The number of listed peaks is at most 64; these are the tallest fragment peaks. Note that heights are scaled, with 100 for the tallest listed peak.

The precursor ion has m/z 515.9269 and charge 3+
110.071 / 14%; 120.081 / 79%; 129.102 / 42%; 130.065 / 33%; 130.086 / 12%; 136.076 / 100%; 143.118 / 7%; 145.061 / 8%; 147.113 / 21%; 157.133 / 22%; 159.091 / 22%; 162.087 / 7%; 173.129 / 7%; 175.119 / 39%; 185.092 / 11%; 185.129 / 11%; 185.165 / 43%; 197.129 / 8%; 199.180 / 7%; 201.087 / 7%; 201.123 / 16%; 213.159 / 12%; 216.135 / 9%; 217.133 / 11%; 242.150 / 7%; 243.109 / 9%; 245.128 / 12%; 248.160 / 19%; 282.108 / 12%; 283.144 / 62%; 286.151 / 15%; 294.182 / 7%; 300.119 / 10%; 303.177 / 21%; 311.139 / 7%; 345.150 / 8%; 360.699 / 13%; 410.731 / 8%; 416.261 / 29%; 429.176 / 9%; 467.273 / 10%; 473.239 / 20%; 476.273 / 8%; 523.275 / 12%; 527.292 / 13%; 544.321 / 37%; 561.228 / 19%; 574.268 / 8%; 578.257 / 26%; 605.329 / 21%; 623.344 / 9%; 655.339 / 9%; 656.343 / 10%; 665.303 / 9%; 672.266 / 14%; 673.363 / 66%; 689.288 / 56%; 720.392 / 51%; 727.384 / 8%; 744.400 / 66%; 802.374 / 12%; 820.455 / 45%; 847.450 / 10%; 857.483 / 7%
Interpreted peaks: 175.119 is y1; 303.177 is y2; 416.261 is y3; 544.321 is y4; 673.363 is y5; 744.400 is y6; 857.483 is y7; 300.119 is b3; 561.228 is b5; 689.288 is b6; 802.374 is b7; 286.151 is y2-NH3; 527.292 is y4-NH3; 282.108 is b3-H2O; 429.176 is b4-H2O; 672.266 is b6-NH3; 185.092 is a2; 157.133 is internal-LA-CO; 185.129 is internal-LA; 201.087 is internal-AE; 242.150 is internal-QL; 243.109 is internal-NQ; 120.081 is imm F
Candidates: {"DPSFNQLAEQLQR": 0.99}
Elemental formula: C66H104N20O23
Mass error: +0.4 ppm
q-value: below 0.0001
Precursor neutral mass: 1544.759 Da

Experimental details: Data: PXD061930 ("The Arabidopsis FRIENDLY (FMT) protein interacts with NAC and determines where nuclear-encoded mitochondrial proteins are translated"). Sample species: Arabidopsis thaliana. Experimental condition: material: seedlings; time: 8 days growth, 6 h biotin labelling; medium: liquid medium; extract: streptavidin-purified biotinylated proteins, on-bead trypsin digest. Protein digestion was performed with trypsin. The mass spectrometer was Q Exactive Plus.